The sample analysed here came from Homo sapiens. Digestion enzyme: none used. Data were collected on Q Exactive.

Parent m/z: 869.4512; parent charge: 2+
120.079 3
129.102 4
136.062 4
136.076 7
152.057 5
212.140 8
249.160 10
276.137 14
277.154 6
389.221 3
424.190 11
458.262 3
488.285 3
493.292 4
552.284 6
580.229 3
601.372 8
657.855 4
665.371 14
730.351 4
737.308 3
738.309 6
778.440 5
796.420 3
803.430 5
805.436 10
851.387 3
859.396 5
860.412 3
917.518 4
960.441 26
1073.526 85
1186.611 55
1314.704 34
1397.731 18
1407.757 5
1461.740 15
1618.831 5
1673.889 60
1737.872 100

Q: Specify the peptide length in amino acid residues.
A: 14 residues long.

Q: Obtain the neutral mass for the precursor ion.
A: The value is 1736.888 Da, the product of (m/z − 1.00728) and 2.

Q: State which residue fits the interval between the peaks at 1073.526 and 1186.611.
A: The observed gap, 113.085, agrees with the residue mass of leucine or isoleucine (L/I), 113.084.

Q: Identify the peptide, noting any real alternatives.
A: YLM[Oxidation]KILTERGYSFT - 99%

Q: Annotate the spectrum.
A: immonium F at 120.079 | immonium Y at 136.076 | a2+ at 249.160 | internal M[Oxidation]K at 276.137 | b2+ at 277.154 | internal LM[Oxidation]K at 389.221 | b3+ at 424.190 | b4-CH4SO+ at 488.285 | b4+ at 552.284 | b5-CH4SO+ at 601.372 | y11++ at 657.855 | b5+ at 665.371 | y6+ at 730.351 | y7+ at 859.396 | y8+ at 960.441 | y9+ at 1073.526 | y10+ at 1186.611 | y11+ at 1314.704 | b12-CH4SO+ at 1407.757 | y12+ at 1461.740 | b13+ at 1618.831

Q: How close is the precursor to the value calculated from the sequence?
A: The m/z calculates to 869.4476, so the error is +4.1 ppm.

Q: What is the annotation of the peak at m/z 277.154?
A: The signal at m/z 277.154 is annotated b2+: the first 2 residues (YL), charge 1+.

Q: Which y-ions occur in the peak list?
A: y6, y7, y8, y9, y10, y11 and y12.